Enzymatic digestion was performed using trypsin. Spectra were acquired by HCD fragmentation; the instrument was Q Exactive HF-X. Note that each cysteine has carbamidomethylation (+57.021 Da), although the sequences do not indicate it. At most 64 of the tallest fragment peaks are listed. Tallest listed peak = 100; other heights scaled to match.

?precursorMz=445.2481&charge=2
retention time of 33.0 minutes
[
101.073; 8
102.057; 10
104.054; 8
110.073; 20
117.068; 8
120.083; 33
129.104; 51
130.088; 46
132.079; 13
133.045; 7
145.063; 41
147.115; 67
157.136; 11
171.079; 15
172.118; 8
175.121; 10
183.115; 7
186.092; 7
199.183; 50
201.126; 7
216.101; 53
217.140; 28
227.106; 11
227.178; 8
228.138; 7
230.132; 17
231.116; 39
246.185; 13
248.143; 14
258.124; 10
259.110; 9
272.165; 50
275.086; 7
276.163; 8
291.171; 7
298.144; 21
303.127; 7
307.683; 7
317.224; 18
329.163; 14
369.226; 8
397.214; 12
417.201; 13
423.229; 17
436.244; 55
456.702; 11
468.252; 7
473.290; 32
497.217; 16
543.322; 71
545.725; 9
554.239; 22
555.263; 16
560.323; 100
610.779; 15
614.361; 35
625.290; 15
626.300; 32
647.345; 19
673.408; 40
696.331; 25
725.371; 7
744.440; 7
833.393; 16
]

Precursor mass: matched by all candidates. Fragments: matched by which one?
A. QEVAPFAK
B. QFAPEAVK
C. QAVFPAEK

Which one? B, QFAPEAVK. How many b and y ions match? 1 for A, 7 for B and 1 for C.

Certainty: confident, 98%
Marked peaks: 101.073: a1+; 102.057: imm(E); 120.083: imm(F); 129.104: y1-H2O+; 130.088: y1-NH3+; 147.115: y1+; 246.185: y2+; 248.143: a2+; 258.124: b2-H2O+; 259.110: b2-NH3+; 272.165: y5++; 298.144: int APE; 307.683: y6++; 317.224: y3+; 329.163: b3-H2O+; 397.214: int PEAV; 436.244: p-H2O++; 543.322: y5+; 555.263: b5-H2O+; 614.361: y6+; 626.300: b6-H2O+; 725.371: b7-H2O+